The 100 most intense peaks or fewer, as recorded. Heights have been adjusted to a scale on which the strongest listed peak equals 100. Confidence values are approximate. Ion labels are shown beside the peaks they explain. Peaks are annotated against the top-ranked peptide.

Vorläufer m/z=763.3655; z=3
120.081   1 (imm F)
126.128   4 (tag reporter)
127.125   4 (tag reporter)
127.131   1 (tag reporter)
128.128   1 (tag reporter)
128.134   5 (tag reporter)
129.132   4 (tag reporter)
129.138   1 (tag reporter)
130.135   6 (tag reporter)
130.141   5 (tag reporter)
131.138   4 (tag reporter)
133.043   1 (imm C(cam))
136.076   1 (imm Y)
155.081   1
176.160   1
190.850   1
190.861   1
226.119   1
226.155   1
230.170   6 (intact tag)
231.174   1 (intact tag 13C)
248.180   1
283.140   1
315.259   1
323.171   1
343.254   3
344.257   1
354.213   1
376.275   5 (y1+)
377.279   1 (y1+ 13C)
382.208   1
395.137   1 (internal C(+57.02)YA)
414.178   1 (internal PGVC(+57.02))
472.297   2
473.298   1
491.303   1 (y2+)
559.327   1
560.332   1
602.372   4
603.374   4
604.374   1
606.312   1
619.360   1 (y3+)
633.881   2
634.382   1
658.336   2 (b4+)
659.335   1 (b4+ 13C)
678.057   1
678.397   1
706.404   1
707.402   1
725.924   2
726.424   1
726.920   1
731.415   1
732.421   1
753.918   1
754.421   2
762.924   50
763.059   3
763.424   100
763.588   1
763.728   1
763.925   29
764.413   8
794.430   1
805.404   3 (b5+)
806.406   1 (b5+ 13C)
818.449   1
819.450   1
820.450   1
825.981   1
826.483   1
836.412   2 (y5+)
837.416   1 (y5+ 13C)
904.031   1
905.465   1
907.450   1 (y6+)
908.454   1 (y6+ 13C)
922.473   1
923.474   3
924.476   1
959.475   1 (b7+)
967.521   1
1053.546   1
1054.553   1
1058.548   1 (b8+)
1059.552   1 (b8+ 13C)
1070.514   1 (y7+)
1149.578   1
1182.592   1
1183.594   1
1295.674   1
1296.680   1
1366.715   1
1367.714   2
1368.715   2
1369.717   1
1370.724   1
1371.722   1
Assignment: (+229.16)-ANQDFPGVC(+57.02)YAGC(+57.02)QDK(+229.16) - secure, 99%
Modified residues: a TMT 6/10/11-plex tag on the N-terminus, carbamidomethylation on C9, carbamidomethylation on C13 and a TMT 6/10/11-plex tag on K16; Formula: C92[13C]8H152N24[15N]2O31S2; Share of listed intensity explained: 20%; Backbone bonds with an ion: 10 of 15; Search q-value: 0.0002; Protein: DNA-binding protein (DQK91_02455, A0A6P1ZLI1); Position in protein: 2-17; Species: Oceanidesulfovibrio marinus; Precursor neutral mass: 2287.075 Da
Probably mixed in: (+229.16)-IESFSEPEK(+229.16) (2+), giving b2+ 472.30, b3+ 559.33, y3+ 602.37, y4+ 731.42, y5+ 818.45, b6+ 922.47

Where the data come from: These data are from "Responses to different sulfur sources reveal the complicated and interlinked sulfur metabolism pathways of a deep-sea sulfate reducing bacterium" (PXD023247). The sample was obtained from Oceanidesulfovibrio marinus. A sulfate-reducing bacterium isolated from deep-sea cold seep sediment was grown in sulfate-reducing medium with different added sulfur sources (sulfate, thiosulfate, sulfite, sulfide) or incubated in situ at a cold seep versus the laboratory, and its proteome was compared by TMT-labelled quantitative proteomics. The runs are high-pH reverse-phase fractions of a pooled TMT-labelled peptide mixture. Sample details: run type: fraction series; strain: CS1; material: cells. Cleavage enzyme: trypsin. Setup: Q Exactive Plus, HCD.